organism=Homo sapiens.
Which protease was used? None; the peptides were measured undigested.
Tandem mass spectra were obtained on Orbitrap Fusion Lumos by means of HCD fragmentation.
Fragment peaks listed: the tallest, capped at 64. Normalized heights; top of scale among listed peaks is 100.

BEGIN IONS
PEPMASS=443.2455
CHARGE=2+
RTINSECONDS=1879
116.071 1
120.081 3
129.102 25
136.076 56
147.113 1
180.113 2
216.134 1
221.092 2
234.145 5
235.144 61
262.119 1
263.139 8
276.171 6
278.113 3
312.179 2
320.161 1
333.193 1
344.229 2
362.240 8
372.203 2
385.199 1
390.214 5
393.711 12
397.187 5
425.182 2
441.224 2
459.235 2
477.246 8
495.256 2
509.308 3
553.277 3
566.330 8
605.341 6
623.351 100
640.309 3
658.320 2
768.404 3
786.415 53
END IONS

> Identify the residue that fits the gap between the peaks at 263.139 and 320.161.
Gap 57.022: glycine (G), residue mass 57.021.

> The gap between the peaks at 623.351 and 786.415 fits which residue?
The spacing comes out at 163.064. That corresponds to tyrosine (Y), residue mass 163.063.

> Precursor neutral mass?
Computed: 884.476 Da. Method: (m/z − 1.00728) × 2.

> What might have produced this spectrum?
- VYGGFKSK | 99%

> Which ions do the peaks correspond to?
120.08 (immonium F), 129.10 (y1-H2O), 136.08 (immonium Y), 147.11 (y1), 216.13 (y2-H2O), 221.09 (internal YG), 234.15 (y2), 235.14 (a2), 262.12 (internal GGF), 263.14 (b2), 276.17 (internal FK), 278.11 (internal YGG), 312.18 (y6++), 320.16 (b3), 333.19 (internal GFK), 344.23 (y3-H2O), 362.24 (y3), 385.20 (y7-NH3++), 390.21 (internal GGFK), 393.71 (y7++), 425.18 (internal YGGF), 509.31 (y4), 566.33 (y5), 605.34 (y6-H2O), 623.35 (y6), 768.40 (y7-H2O), 786.42 (y7)

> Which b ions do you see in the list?
b2 and b3.

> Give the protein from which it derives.
All-trans-retinol dehydrogenase [NAD(+)] ADH1B (ADH1B, P00325), residues 319 to 326.